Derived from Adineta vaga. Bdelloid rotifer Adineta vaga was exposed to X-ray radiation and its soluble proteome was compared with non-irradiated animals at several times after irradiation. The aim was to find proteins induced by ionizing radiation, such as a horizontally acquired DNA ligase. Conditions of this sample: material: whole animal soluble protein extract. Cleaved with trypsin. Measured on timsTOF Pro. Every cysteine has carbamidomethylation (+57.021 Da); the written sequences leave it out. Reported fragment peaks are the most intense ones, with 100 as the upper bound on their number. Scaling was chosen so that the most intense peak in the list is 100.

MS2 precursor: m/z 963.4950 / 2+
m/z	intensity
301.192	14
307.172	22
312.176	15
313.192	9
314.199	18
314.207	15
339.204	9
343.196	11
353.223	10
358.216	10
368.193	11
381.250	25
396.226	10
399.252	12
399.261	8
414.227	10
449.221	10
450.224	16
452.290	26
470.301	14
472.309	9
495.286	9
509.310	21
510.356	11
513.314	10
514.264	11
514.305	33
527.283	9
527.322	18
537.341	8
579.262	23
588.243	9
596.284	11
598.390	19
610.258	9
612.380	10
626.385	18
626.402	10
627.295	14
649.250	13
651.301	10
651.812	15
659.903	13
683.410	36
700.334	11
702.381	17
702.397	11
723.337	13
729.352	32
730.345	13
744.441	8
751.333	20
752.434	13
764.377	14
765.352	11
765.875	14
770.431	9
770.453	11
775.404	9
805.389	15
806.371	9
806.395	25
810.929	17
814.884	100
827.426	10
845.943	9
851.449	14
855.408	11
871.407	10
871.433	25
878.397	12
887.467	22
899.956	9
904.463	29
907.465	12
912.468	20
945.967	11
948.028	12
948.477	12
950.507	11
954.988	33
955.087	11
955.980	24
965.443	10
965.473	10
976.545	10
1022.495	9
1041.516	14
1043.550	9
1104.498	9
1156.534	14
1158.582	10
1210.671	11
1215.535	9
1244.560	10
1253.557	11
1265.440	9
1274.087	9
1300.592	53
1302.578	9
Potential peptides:
  LAITAGVGSDHVNLEAACK [99%]
Modifications: only the fixed ones
Theoretical neutral mass: 1924.9677 Da
Mass error: +4.0 ppm
Explained intensity: 36%
Peak assignments: 814.88 (y16++); 1300.59 (y12); 683.41 (b8); 954.99 (parent-NH3++); 904.46 (y8); 452.29 (b5-H2O); 871.43 (y17++); 381.25 (b4-H2O); 509.31 (b6-H2O); 598.39 (a7); 626.39 (b7); 527.32 (b6); 805.39 (y7); 470.30 (b5); 764.38 (y15++); 1041.52 (y9); 1156.53 (y10); 752.43 (b9-H2O); 343.20 (internal-ITAG); 700.33 (y13++); 449.22 (y4); 770.43 (b9); 806.37 (y16-NH3++); 399.26 (b4)